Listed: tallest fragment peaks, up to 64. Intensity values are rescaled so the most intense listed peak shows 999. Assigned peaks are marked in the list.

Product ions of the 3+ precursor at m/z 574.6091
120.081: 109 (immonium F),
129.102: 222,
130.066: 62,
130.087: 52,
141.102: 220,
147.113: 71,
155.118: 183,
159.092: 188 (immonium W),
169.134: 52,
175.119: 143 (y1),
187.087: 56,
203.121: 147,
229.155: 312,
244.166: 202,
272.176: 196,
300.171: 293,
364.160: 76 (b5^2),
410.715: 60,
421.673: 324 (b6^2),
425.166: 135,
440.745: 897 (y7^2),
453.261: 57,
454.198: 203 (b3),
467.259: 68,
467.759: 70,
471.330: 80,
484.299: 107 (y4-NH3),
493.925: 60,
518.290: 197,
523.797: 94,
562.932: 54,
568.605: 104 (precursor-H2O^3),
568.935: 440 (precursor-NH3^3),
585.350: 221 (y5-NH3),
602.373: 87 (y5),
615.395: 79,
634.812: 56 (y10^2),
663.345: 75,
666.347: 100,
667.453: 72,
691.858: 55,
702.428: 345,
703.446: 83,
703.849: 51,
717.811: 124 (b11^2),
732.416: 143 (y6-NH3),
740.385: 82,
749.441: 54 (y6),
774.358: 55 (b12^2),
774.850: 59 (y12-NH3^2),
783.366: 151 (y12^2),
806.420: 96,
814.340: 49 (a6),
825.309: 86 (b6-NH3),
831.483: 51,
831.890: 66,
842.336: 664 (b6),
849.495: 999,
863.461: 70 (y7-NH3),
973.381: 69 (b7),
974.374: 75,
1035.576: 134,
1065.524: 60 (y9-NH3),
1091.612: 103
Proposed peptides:
1) RC[Carbamidomethyl]HWSDMFTGRLR, almost certain
Elemental formula: C73H112N26O19S2
Matched intensity: 46%
Cleavages seen: 8 of 12
Precursor neutral mass: 1720.805 Da
Order not fixed by the main ion series: C2-H3, W4-S5, T9-R11

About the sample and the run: Biological source: Homo sapiens. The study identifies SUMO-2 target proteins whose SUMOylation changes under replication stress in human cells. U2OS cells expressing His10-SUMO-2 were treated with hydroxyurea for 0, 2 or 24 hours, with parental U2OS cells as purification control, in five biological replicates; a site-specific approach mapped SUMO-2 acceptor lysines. The sample: strain: U2OS; treatment: hydroxyurea; time: 24 h; extract: His10-SUMO-2 conjugate purification (denaturing). Digestion of the proteins employed trypsin. MS2 fragmentation method: HCD.